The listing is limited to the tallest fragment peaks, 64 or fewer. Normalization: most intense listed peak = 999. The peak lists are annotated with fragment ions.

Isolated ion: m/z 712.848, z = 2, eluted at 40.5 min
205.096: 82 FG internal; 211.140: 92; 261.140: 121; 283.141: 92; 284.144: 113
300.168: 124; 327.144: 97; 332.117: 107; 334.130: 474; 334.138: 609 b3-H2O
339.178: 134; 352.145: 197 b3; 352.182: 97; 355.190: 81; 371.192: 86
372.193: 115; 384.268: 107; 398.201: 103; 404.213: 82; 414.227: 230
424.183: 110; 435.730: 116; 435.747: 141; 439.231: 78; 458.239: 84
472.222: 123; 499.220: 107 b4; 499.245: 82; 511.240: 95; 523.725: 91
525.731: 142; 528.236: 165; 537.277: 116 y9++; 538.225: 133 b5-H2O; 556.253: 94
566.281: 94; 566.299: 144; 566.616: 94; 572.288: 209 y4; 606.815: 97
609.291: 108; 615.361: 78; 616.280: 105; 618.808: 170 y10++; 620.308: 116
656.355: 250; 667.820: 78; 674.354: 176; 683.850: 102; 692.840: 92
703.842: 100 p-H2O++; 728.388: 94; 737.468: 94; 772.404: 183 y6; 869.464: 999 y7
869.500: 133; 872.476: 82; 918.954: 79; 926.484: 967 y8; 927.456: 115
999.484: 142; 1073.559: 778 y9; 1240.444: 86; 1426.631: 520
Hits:
- TSYFGPVTNPWR, confident
PTMs: none | Calculated mass: 1423.6884 Da | Intensity explained: 42% | Protein match: Glutamyl-tRNA(Gln) amidotransferase subunit A (gatA, B8GZJ5) | Position in protein: 133-144 | Species: Caulobacter vibrioides | Precursor neutral mass: 1423.681 Da | Order not fixed by the main ion series: T1-S2, V7-T8, N9-R12

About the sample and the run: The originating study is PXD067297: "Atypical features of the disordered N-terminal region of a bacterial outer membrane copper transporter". Sample origin: Caulobacter vibrioides NA1000. Experimental condition: strain: NA1000; medium: PYE. Enzyme used for proteolysis: trypsin. The measurements were made on timsTOF Pro.